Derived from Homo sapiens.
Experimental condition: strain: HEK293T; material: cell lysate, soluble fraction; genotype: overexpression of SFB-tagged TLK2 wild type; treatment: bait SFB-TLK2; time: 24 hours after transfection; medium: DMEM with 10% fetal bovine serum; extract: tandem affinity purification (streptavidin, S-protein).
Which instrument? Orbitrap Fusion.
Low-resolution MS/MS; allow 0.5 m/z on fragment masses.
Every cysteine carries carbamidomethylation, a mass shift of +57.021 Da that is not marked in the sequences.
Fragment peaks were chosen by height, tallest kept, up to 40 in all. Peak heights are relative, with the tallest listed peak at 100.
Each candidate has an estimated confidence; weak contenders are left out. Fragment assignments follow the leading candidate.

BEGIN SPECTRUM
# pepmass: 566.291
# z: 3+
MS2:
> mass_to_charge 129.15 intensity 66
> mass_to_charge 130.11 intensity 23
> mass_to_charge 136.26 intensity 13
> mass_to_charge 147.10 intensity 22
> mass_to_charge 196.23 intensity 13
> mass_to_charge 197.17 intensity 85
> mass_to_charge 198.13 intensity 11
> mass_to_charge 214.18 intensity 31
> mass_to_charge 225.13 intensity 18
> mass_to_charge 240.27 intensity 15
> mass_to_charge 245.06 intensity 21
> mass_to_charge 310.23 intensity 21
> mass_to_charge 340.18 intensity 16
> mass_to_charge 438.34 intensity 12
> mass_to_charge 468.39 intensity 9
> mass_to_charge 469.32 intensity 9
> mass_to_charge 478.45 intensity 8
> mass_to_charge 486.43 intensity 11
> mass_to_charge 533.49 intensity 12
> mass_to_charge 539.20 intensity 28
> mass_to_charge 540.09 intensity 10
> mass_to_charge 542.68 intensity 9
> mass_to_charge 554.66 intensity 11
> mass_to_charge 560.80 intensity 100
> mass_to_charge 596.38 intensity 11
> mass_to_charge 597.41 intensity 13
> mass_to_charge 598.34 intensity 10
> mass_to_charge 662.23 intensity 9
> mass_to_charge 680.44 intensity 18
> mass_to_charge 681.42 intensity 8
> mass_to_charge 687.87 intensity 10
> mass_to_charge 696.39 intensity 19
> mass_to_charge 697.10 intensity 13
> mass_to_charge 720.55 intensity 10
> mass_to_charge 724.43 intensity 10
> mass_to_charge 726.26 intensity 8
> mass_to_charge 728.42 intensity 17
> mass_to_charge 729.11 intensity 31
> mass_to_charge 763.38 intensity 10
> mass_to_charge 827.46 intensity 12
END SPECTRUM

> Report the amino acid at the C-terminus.
K (lysine).

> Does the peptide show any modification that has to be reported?
Yes. Mods: oxidation on M8.

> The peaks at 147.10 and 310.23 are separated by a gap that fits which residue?
Gap of 163.13 observed, consistent with residue mass 163.06 for tyrosine (Y).

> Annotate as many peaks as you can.
129.15 [y1-H2O]; 136.26 [imm Y]; 147.10 [y1]; 214.18 [a2]; 225.13 [b2-NH3]; 310.23 [y2]; 340.18 [b3-NH3]; 438.34 [y3]; 478.45 [y7²⁺]; 533.49 [y8-H2O²⁺]; 542.68 [y8²⁺]; 596.38 [b5-H2O]; 680.44 [y5]; 681.42 [y5 M+1]; 728.42 [y11²⁺]; 827.46 [y6]

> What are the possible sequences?
QIDEQQKM[+15.9949]LEKYK [99%]

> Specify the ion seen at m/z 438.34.
The identity of the m/z 438.34 peak is y3: the last 3 residues (KYK), charge 1+.

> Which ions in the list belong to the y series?
y1, y2, y3, y5, y6, y7, y8 and y11.

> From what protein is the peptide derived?
Serine/threonine-protein kinase tousled-like 2 (TLK2, Q86UE8), residues 248 to 260.